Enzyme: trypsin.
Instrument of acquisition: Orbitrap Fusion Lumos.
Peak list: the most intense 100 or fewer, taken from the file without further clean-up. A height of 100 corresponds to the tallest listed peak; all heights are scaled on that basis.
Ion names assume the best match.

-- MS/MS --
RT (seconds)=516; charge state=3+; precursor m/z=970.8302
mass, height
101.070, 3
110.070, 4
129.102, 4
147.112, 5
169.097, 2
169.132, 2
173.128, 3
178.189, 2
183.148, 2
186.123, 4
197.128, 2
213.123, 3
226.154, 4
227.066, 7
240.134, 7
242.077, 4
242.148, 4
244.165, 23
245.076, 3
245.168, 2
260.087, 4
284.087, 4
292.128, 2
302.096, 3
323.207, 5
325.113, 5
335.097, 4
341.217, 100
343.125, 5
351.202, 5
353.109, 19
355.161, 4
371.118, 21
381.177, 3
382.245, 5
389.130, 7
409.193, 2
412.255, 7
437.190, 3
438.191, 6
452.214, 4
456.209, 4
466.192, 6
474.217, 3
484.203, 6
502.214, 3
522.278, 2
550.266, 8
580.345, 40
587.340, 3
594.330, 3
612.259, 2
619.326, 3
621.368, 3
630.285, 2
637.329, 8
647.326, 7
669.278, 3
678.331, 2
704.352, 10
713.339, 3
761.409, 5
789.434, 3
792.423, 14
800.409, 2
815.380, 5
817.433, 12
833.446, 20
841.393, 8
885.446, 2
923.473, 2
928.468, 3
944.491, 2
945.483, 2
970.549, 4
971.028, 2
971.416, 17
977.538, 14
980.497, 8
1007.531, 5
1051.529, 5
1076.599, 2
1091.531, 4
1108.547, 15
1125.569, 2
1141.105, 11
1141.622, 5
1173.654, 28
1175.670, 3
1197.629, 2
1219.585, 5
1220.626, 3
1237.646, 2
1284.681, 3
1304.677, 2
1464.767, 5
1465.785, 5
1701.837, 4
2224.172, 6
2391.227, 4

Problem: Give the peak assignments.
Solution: 101.070 = immonium Q, 110.070 = immonium H, 129.102 = y1-H2O, 147.112 = y1, 169.097 = PA internal, 169.132 = PV-CO internal, 186.123 = GK internal, 197.128 = PV internal, 226.154 = y2-H2O, 227.066 = b2-H2O, 240.134 = PAA internal, 242.077 = DGS-H2O internal, 242.148 = y5++, 244.165 = y2, 245.076 = b2, 245.168 = y2 isotope, 260.087 = DGS internal, 284.087 = b3-H2O, 292.128 = YQ internal, 302.096 = b3, 323.207 = y3-H2O, 341.217 = y3, 355.161 = DPAA internal, 371.118 = b4-H2O, 381.177 = PDPA internal, 382.245 = PVGK internal, 389.130 = b4, 412.255 = y4, 437.190 = GNQH internal, 452.214 = PDPAA internal, 474.217 = a5, 484.203 = b5-H2O, 502.214 = b5, 580.345 = y6, 587.340 = y12++, 612.259 = b6-H2O, 647.326 = PIGNQH internal, 669.278 = b7-H2O, 678.331 = y7-NH3, 789.434 = y15++, 792.423 = y8, 977.538 = y10, 1007.531 = y19++, 1051.529 = b20-NH3++, 1076.599 = y11, 1108.547 = b21++, 1141.105 = y22++, 1173.654 = y12, 1284.681 = y13-NH3, 1464.767 = y14, 2224.172 = y21, 2391.227 = y23-H2O

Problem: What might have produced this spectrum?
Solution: EDGSLQGPIGNQHIYQPVGKPDPAAPPK
Confidence: 0.99

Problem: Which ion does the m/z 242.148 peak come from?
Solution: m/z 242.148 = y5++; the last 5 residues (AAPPK), charge 2+.